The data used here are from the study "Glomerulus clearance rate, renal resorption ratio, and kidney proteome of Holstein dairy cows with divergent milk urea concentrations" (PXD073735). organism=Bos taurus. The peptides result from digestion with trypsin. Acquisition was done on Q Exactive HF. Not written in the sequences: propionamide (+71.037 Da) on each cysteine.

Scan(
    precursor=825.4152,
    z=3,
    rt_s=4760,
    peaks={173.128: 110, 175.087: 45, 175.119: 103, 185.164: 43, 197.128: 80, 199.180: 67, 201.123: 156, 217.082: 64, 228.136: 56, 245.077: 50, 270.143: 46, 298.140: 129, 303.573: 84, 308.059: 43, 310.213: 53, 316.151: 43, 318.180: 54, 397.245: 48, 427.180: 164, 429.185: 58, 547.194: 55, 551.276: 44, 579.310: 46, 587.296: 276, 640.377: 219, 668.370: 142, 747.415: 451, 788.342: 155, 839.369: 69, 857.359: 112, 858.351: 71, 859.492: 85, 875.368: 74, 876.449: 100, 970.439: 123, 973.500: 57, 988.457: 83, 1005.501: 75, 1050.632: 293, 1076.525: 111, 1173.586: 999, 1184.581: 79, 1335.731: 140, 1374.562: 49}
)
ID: TDSDQQISILTVPAEEPGTFAVR
Assignment confidence: 99%
Mods: none
Backbone bonds with an ion: 11 of 22
Source protein: Rab proteins geranylgeranyltransferase component A (CHM, F1MS24)
Protein positions: 466-488
Taxon: Bos taurus
Measured neutral mass: 2473.224 Da
Assigned peaks: 173.13 is internal IS-CO, 175.12 is y1+, 197.13 is internal VP, 201.12 is internal IS, 217.08 is b2+, 298.14 is internal PAE, 318.18 is internal FAV, 427.18 is internal PAEE, 547.19 is b5+, 587.30 is y11++, 747.42 is y7+, 788.34 is b7+, 857.36 is b8-H2O+, 858.35 is b8-NH3+, 875.37 is b8+, 876.45 is y8+, 970.44 is b9-H2O+, 988.46 is b9+, 1005.50 is y9+, 1076.53 is y10+, 1173.59 is y11+, 1184.58 is b11-H2O+